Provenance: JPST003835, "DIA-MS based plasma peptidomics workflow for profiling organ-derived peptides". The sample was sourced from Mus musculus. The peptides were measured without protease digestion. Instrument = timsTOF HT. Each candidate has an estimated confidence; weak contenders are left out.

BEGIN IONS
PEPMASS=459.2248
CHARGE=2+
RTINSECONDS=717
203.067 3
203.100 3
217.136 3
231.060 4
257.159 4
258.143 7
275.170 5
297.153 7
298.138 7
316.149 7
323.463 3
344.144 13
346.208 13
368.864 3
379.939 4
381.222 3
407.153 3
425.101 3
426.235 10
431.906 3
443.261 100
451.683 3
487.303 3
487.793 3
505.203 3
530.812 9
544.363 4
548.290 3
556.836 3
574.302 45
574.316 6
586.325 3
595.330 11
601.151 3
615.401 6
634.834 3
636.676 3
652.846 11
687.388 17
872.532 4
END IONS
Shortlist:
  DDLMPAQK [99%]
Modifications: none
Share of listed intensity explained: 66%
Bond coverage: 5 of 7
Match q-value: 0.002
Protein's organism: Mus musculus
Residues whose order the peaks leave open: Q7-K8
What each peak is: {"a2": 203.067, "b2": 231.060, "y2-H2O": 257.159, "y2-NH3": 258.143, "y2": 275.170, "int PAQ": 297.153, "a3": 316.149, "b3": 344.144, "y3": 346.208, "y4-NH3": 426.235, "y4": 443.261, "y5": 574.302, "y6": 687.388}